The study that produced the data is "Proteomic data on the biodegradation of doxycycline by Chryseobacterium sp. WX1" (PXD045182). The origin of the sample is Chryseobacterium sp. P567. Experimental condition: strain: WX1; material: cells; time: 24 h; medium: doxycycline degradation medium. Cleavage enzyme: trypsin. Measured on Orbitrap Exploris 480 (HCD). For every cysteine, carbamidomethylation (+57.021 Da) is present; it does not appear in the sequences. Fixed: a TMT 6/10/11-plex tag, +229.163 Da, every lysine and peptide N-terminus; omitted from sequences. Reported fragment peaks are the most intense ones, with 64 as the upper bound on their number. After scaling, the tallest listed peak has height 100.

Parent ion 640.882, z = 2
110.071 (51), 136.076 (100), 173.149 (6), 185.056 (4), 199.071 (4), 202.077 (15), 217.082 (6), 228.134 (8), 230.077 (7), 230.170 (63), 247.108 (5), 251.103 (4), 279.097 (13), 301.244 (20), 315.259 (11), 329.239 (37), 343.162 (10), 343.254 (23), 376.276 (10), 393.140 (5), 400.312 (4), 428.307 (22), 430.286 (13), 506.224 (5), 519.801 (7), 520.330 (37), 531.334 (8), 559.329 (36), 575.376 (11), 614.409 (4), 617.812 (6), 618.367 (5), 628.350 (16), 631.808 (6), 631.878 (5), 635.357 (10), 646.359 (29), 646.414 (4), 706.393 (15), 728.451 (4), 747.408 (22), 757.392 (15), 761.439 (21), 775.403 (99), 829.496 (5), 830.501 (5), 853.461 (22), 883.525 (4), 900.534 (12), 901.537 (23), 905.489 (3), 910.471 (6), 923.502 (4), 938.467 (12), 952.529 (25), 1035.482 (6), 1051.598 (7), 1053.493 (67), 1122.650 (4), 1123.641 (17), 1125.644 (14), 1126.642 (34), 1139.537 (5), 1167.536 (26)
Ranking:
  VVFADGSK - confident
Modified residues: only the fixed ones; Elemental formula: C53[13C]8H99N11[15N]2O16; Matched intensity: 28%; Cleavages seen: 6 of 7; Precursor neutral mass: 1279.749 Da; Termini: one end was not made by the enzyme; Order not fixed by the main ion series: G6-S7
Fragment annotation: [(230.170, "whole tag"), (301.244, "a1"), (329.239, "b1"), (376.276, "y1"), (400.312, "a2"), (428.307, "b2"), (520.330, "y3"), (575.376, "b3"), (631.878, "precursor-H2O²⁺"), (635.357, "y4"), (646.414, "b4"), (706.393, "y5"), (761.439, "b5"), (853.461, "y6"), (905.489, "b7"), (952.529, "y7")]